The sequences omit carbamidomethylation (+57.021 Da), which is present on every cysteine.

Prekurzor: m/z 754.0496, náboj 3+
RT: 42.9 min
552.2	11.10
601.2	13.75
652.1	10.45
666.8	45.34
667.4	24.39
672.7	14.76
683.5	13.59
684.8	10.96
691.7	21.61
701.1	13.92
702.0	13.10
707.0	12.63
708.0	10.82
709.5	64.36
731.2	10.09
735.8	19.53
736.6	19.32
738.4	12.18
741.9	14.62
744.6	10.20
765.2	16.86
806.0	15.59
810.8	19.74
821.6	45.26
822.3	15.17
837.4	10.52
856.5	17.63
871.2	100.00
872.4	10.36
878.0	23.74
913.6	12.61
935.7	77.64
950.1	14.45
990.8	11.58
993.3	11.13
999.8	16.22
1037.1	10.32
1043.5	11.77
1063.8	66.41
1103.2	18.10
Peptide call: AGVGPADYFPQLNAQLVEKQD
Assignment confidence: 0.55
Alternative assignments: anything else (confidence 0.45)
Neutral mass: 2259.127 Da
Peak labels: b11++ 552.2, b16++ 821.6, b17++ 871.2, b18++ 935.7, b20++ 1063.8, b8 or y6 731.2

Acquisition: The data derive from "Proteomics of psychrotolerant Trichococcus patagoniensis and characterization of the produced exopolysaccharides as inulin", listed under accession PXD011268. The sample is from Trichococcus patagoniensis. The sample: strain: DSM 18806T; material: cells; treatment: growth at 30 °C; extract: French press lysate, in-gel tryptic digest; fraction: gel slice c. Digestion of the proteins employed trypsin. Mass spectrometer LTQ Orbitrap, fragmentation CID. Fragment m/z values are accurate only to about 0.5.